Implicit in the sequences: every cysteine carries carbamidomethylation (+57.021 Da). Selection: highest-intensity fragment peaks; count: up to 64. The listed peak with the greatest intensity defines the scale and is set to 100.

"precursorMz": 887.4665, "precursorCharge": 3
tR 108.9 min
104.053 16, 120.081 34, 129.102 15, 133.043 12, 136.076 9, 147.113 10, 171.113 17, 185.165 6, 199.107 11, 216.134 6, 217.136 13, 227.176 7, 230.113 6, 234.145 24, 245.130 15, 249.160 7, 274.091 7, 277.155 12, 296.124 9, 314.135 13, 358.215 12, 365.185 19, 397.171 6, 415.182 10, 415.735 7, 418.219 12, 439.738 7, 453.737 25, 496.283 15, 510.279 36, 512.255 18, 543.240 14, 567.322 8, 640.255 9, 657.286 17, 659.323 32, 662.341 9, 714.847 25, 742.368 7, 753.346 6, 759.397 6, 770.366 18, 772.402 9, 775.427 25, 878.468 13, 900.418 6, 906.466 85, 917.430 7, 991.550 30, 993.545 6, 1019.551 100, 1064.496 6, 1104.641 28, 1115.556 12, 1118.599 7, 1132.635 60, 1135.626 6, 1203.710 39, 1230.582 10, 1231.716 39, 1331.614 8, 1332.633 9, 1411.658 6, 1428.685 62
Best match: FNRPFLMIIVPTDTQNIFFMSK as its M+1 isotope
How sure: 0.90
Chemical formula: C125H191N29O31S2; Monoisotopic mass: 2658.3702 Da; Bond coverage: 15 of 21; From protein: Alpha-1-antichymotrypsin (SERPINA3, P01011); Taxon: Homo sapiens
Peak annotations:
| m/z | ion |
|---|---|
| 147.113 | y1 |
| 234.145 | y2 |
| 365.185 | y3 |
| 512.255 | y4 |
| 659.323 | y5 |
| 772.402 | y6 |
| 1115.556 | y9 |
| 1230.582 | y10 |
| 1428.685 | y12 |
| 714.847 | y12^2+ |
| 418.219 | b3 |
| 662.341 | b5 |
| 775.427 | b6 |
| 906.466 | b7 |
| 453.737 | b7^2+ |
| 1019.551 | b8 |
| 510.279 | b8^2+ |
| 1132.635 | b9 |
| 129.102 | y1-18 |
| 216.134 | y2-18 |
| 1411.658 | y12-17 |
| 878.468 | b15-18^2+ |
| 991.550 | a8 |
| 1104.641 | a9 |
| 171.113 | internal PT-28 |
| 199.107 | internal PT |
| 217.136 | internal PF-28 |
| 227.176 | internal II |
| 230.113 | internal TQ |
| 245.130 | internal PF |
| 296.124 | internal PTD-18 |
| 314.135 | internal PTD |
| 358.215 | internal PFL |
| 415.182 | internal PTDT |
| 543.240 | internal PTDTQ |
| 657.286 | internal PTDTQN |
| 104.053 | imm M |
| 120.081 | imm F |

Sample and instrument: The biological material was derived from Homo sapiens. Experimental condition: material: cerebrospinal fluid; method: label-free nanoLC-MS/MS, Q Exactive DDA Top12. Frag. method: HCD.